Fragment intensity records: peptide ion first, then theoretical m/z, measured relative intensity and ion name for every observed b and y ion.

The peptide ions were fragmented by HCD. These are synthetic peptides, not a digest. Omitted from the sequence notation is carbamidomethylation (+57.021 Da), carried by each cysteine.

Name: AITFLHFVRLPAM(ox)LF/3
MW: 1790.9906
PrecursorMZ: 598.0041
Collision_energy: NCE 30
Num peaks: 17
166.086 87 y1
185.128 28 b2
279.170 37 y2
286.176 8 b3
433.245 5 b4
543.316 6 b9(2+)
599.858 12 b10(2+)
623.842 5 y10(2+)
648.385 14 b11(2+)
683.388 6 b6
683.903 54 b12(2+)
757.421 100 b13(2+)
804.442 35 y13(2+)
813.963 21 b14(2+)
863.481 5 y7
962.549 6 y8
1109.618 7 y9

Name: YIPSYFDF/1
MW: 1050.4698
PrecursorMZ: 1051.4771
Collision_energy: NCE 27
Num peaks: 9
277.155 10 b2
281.113 4 y2
428.182 3 y3
461.239 3 b4
591.245 5 y4
624.303 5 b5
678.277 2 y5
771.371 6 b6
775.330 100 y6

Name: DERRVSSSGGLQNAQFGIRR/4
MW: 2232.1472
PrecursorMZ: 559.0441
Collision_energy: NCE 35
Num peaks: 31
175.119 95 y1
251.166 5 y4(2+)
279.143 21 b4(2+)
324.701 21 y5(2+)
372.193 5 b6(2+)
388.730 16 y6(2+)
424.248 26 y7(2+)
424.881 5 b12(3+)
459.225 11 b8(2+)
462.896 5 b13(3+)
481.270 53 y8(2+)
486.575 16 b14(3+)
487.736 5 b9(2+)
516.247 89 b10(2+)
545.299 68 y9(2+)
572.789 100 b11(2+)
601.841 11 y10(2+)
611.666 16 y17(3+)
630.352 26 y11(2+)
636.818 79 b12(2+)
648.394 21 y5
658.863 47 y12(2+)
687.019 26 b19(3+)
693.840 53 b13(2+)
702.379 37 y13(2+)
729.358 21 b14(2+)
745.895 16 y14(2+)
776.453 5 y6
789.411 16 y15(2+)
793.388 11 b15(2+)
838.945 5 y16(2+)

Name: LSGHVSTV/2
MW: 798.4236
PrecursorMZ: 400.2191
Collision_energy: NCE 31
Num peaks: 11
110.071 72 immonium H
118.086 100 y1
201.123 35 b2
219.134 51 y2
395.204 80 b4
494.272 48 b5
542.293 20 y5
581.304 31 b6
599.315 18 y6
682.352 16 b7
686.347 64 y7

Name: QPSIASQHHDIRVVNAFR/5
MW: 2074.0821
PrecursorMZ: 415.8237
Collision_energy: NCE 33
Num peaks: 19
175.119 24 y1
322.187 8 y2
393.224 6 y3
409.563 5 y10(3+)
426.235 1 b4
431.256 4 y7(2+)
455.250 8 y11(3+)
487.798 100 y8(2+)
507.267 7 y4
526.946 9 y13(3+)
545.312 16 y9(2+)
550.625 5 y14(3+)
606.336 5 y5
613.841 35 y10(2+)
682.371 21 y11(2+)
705.404 7 y6
746.400 4 y12(2+)
789.916 4 y13(2+)
825.435 4 y14(2+)

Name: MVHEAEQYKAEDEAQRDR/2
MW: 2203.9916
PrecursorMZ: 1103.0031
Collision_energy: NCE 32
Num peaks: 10
175.119 100 y1
368.175 20 b3
497.218 20 b4
697.297 20 b6
774.385 80 y6
825.356 20 b7
854.898 40 y14(2+)
987.949 20 y16(2+)
988.419 40 b8
1431.621 80 b12

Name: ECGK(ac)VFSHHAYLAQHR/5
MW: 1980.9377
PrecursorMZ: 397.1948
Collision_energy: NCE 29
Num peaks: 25
156.593 2 y2(2+)
175.119 41 y1
220.622 2 y3(2+)
256.140 8 y4(2+)
290.081 10 b2
312.178 37 y2
312.682 12 y5(2+)
332.510 3 y8(3+)
378.197 11 y9(3+)
394.214 7 y6(2+)
407.207 11 y10(3+)
429.733 8 y7(2+)
440.236 51 y3
456.230 19 y11(3+)
489.253 4 y12(3+)
498.262 46 y8(2+)
511.274 100 y4
517.208 11 b4
566.792 9 y9(2+)
610.308 21 y10(2+)
624.358 47 y5
683.842 9 y11(2+)
787.421 29 y6
858.458 29 y7
995.517 18 y8

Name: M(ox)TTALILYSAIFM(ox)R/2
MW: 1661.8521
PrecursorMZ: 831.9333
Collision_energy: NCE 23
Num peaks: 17
249.090 18 b2
350.138 9 b3
421.175 19 b4
469.223 29 y3
534.259 32 b5
582.307 18 y4
647.343 39 b6
653.344 24 y5
740.376 51 y6
760.427 33 b7
903.439 78 y7
923.491 12 b8
1016.523 100 y8
1129.607 52 y9
1242.692 27 y10
1313.729 15 y11
1414.776 12 y12

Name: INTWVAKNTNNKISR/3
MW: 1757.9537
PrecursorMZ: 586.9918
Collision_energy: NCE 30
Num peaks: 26
175.119 9 y1
228.134 56 b2
262.151 12 y2
309.190 3 y5(2+)
329.182 26 b3
366.212 2 y6(2+)
375.235 20 y3
416.735 5 y7(2+)
473.757 13 y8(2+)
503.330 8 y4
515.261 2 b4
537.804 31 y9(2+)
573.323 87 y10(2+)
617.373 10 y5
622.857 100 y11(2+)
685.367 1 b6
715.897 66 y12(2+)
731.416 8 y6
749.412 2 b13(2+)
766.421 88 y13(2+)
823.442 54 y14(2+)
832.464 11 y7
946.506 25 y8
1074.601 9 y9
1145.639 15 y10
1244.707 4 y11

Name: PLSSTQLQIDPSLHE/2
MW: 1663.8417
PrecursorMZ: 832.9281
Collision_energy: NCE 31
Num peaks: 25
148.060 3 y1
211.144 26 b2
285.119 50 y2
298.176 22 b3
385.208 6 b4
398.203 8 y3
485.235 3 y4
486.256 4 b5
582.288 100 y5
614.314 14 b6
697.315 20 y6
727.398 10 b7
759.402 4 b14(2+)
810.399 13 y7
855.457 10 b8
938.458 13 y8
968.541 6 b9
1051.542 16 y9
1083.568 16 b10
1179.600 5 y10
1267.653 1 b12
1280.648 5 y11
1367.680 6 y12
1380.737 2 b13
1454.712 12 y13